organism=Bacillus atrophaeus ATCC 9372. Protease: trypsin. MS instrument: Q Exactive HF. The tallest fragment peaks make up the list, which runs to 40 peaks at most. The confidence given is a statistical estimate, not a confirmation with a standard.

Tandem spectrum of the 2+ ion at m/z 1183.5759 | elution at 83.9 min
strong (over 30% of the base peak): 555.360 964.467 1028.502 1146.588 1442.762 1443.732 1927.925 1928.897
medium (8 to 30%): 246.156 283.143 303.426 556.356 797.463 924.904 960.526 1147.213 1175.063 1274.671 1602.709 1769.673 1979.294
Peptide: YFKPGGNC[Carbamidomethyl]PAQWYNQPLVAR
Conf.: 90%
Molecular formula: C109H156N30O28S
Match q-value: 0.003
Protein match: Cell wall hydrolase (BATR1942_19960, A0ABM5M444)
Residues: 102-121
Measured neutral mass: 2365.137 Da
Order not shown by the fragments: Y1-F2, P4-C8, P9-A10, Q11-W12, N14-Q15, P16-V18, A19-R20
Identified fragments:
246.156 → y2
283.143 → a2
555.360 → y5
797.463 → y7
960.526 → y8
964.467 → y17++
1028.502 → y18++
1175.063 → prec-NH3++
1274.671 → y10
1442.762 → y12
1927.925 → y17